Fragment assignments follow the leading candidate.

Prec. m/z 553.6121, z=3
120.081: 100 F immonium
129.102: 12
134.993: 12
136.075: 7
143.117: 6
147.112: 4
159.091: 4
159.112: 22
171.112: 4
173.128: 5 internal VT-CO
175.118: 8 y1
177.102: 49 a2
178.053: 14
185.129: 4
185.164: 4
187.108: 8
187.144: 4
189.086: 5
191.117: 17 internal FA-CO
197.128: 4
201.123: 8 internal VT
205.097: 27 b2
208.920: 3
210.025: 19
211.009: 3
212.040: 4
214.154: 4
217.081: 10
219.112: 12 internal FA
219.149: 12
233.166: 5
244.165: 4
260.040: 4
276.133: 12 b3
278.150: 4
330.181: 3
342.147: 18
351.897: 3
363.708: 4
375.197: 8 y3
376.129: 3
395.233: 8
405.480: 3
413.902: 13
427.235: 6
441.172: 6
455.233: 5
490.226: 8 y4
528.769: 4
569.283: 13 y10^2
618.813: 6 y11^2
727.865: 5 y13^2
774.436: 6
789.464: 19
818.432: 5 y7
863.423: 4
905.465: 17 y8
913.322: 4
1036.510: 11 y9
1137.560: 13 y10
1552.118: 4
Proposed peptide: GFAFVTMSSLKDAER
Estimated probability: 0.99
Formula: C73H115N19O23S | Calculated monoisotopic mass: 1657.8134 Da | Explained intensity: 52% | Cleavages seen: 10 of 14 | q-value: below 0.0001 | Order taken from the database: G1-F2, S9-K11, A13-E14

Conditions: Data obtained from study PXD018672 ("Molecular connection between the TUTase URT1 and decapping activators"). Derived from Arabidopsis thaliana. Peptides were generated by digestion with trypsin.